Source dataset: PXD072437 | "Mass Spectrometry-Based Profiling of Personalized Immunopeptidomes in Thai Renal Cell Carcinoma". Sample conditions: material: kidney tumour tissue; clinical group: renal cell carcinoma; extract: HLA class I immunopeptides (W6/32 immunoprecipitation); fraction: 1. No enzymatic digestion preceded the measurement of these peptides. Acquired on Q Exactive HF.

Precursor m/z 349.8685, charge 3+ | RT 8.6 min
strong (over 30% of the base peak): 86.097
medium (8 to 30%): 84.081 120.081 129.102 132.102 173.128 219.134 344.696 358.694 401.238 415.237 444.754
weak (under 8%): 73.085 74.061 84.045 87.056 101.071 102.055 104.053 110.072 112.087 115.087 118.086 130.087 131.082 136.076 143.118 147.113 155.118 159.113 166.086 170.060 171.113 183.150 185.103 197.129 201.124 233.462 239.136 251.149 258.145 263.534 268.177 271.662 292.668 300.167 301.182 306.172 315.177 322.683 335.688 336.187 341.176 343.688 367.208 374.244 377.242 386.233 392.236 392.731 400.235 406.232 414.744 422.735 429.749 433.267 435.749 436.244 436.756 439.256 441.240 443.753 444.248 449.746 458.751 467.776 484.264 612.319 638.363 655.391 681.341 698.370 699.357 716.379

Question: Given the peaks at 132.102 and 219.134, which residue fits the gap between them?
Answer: Peak-to-peak difference 87.032; matches serine (S), residue mass 87.032.

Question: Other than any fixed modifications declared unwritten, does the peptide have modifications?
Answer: No reportable modification.

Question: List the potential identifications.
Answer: RRSTQSLSL
Match probability: 0.99

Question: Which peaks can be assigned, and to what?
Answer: 132.102 (y1), 219.134 (y2), 251.149 (b4²⁺), 315.177 (b5²⁺), 716.379 (b6), 358.694 (b6²⁺), 415.237 (b7²⁺), 458.751 (b8²⁺), 201.124 (y2-H2O), 401.238 (y4-H2O), 484.264 (b4-NH3), 612.319 (b5-NH3), 306.172 (b5-H2O²⁺), 698.370 (b6-H2O), 699.357 (b6-NH3), 406.232 (b7-H2O²⁺), 449.746 (b8-H2O²⁺), 74.061 (immonium T), 84.045 (immonium Q-NH3), 86.097 (immonium L/I), 101.071 (immonium Q), 112.087 (immonium R-NH3)

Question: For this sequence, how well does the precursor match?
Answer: Using the theoretical m/z of 349.8684, one obtains an error of +0.4 ppm.

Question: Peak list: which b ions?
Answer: b4, b5, b6, b7 and b8.

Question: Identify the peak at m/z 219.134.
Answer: What appears at m/z 219.134 is y2, namely the last 2 residues (SL), charge 1+.

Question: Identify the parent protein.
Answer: Uncharacterized protein C11orf96 (C11orf96, Q7Z7L8), residues 91 to 99.